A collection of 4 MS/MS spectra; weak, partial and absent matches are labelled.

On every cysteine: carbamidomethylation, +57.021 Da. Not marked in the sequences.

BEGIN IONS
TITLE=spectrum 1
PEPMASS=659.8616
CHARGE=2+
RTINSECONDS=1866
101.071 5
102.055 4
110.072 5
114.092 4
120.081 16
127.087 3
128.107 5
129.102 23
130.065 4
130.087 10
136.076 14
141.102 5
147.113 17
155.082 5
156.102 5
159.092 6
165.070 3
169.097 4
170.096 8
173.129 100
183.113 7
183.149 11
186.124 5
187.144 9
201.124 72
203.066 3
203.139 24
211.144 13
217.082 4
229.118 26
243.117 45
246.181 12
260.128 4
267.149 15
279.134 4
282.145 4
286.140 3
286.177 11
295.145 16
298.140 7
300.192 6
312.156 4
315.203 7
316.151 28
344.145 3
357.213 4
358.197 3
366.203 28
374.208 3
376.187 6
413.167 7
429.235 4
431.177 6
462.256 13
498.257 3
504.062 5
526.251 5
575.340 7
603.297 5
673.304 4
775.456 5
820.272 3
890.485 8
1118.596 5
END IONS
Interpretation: SLDLDSIISEVK
P(correct): 99%
Also possible: none
Calculated mass: 1317.7028 Da; Intensity explained: 53%; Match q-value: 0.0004; Protein: Keratin 79 (KRT79, F6XWG3)
Assigned peaks: 102.055 [immonium E], 129.102 [y1-H2O], 130.087 [y1-NH3], 147.113 [y1], 173.129 [a2], 183.113 [b2-H2O], 201.124 [b2], 203.066 [DS internal], 217.082 [SE internal], 229.118 [LD internal], 246.181 [y2], 298.140 [b3-H2O], 316.151 [b3], 344.145 [DLD internal], 357.213 [y3-H2O], 358.197 [y3-NH3], 429.235 [b4], 431.177 [DLDS internal], 462.256 [y4], 526.251 [b5-H2O], 575.340 [y5], 775.456 [y7], 890.485 [y8], 1118.596 [y10]

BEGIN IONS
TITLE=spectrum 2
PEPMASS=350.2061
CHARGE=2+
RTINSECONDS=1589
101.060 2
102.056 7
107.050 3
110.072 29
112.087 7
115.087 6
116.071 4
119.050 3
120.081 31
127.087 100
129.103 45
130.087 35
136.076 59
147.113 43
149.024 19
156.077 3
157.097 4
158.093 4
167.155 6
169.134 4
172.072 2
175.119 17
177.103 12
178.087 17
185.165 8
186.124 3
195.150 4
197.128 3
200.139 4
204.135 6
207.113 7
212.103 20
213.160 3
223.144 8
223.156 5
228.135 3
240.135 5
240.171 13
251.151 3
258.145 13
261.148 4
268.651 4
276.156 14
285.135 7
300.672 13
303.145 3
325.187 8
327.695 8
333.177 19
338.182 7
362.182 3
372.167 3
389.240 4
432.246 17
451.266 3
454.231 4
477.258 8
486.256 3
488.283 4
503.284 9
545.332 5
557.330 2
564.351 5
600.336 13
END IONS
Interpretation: VPAGEVK
P(correct): 95%
Also possible: none
Calculated mass: 698.3963 Da; Intensity explained: 30%; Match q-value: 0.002; Protein: Ubiquitin carboxyl-terminal hydrolase 32 (USP32, A0A9L0SE36)
Assigned peaks: 102.056 [immonium E], 129.103 [y1-H2O], 130.087 [y1-NH3], 147.113 [y1], 169.134 [a2], 197.128 [b2], 240.171 [a3], 300.672 [y6^2], 325.187 [b4], 432.246 [y4], 454.231 [b5], 486.256 [y5-NH3], 503.284 [y5], 600.336 [y6]

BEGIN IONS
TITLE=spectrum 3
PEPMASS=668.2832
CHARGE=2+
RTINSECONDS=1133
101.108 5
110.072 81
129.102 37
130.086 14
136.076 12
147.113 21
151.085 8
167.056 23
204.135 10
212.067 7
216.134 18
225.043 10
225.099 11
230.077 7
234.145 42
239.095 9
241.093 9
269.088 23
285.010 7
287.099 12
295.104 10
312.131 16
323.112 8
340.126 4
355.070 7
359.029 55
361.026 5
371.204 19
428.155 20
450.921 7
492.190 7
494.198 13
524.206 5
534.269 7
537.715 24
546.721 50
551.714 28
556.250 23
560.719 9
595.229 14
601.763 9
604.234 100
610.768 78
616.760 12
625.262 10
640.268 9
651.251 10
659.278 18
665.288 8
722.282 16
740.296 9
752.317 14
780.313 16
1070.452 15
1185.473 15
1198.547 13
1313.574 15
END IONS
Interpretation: no peptide assigned

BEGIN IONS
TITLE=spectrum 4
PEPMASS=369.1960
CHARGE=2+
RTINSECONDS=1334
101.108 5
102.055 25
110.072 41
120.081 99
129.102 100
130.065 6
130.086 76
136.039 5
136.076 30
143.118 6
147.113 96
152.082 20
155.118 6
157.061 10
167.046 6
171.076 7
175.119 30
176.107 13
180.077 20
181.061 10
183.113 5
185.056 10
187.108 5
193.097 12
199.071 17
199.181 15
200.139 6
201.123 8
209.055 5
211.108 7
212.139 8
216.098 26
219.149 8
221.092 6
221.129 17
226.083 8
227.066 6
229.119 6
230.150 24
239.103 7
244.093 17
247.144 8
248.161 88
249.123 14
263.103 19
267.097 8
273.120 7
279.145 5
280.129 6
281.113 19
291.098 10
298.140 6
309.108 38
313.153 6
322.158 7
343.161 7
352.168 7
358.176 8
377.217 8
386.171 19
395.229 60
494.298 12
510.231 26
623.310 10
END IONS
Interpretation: no reliable match

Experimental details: The sample originates from Equus caballus. Proteins were cut into peptides with trypsin. For these measurements the instrument was Q Exactive.